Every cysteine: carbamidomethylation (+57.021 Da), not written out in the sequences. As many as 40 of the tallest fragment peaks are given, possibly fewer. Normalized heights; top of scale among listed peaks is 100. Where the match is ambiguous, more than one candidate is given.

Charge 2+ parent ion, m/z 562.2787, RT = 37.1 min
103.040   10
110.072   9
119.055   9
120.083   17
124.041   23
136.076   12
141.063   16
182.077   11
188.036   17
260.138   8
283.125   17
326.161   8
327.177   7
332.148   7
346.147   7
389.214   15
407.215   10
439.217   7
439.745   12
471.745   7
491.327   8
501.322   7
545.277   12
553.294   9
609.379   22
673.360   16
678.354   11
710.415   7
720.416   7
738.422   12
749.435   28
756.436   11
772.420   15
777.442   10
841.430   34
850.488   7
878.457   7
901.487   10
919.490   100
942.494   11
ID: GM[Oxidation]FVK[Trimethyl]GYTY (confidence 0.85)
Elemental formula: C54H78N10O14S; Error: +0.8 ppm; Intensity explained: 44%; Neutral mass: 1122.543 Da; Order not shown by the fragments: G1-M2, K5-G6
Ion assignments:
103.040   10 (?)
110.072   9 (?)
119.055   9 (?)
120.083   17 (immonium F)
124.041   23 (?)
136.076   12 (immonium Y)
141.063   16 (?)
182.077   11 (?)
188.036   17 (?)
260.138   8 (?)
283.125   17 (y2)
326.161   8 (?)
327.177   7 (?)
332.148   7 (?)
346.147   7 (?)
389.214   15 (?)
407.215   10 (?)
439.217   7 (?)
439.745   12 (?)
471.745   7 (b8++)
491.327   8 (?)
501.322   7 (?)
545.277   12 (?)
553.294   9 (?)
609.379   22 (?)
673.360   16 (y5)
678.354   11 (b6)
710.415   7 (?)
720.416   7 (?)
738.422   12 (?)
749.435   28 (?)
756.436   11 (?)
772.420   15 (y6)
777.442   10 (?)
841.430   34 (b7)
850.488   7 (?)
878.457   7 (?)
901.487   10 (y7-H2O)
919.490   100 (y7)
942.494   11 (b8)

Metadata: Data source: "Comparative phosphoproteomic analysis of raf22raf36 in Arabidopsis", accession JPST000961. Biological source: Arabidopsis thaliana. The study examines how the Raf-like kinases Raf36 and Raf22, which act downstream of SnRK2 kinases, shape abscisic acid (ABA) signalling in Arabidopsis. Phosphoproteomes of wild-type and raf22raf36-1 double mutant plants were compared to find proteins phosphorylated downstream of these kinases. Proteins were proteolysed with trypsin. The data come from TripleTOF 5600.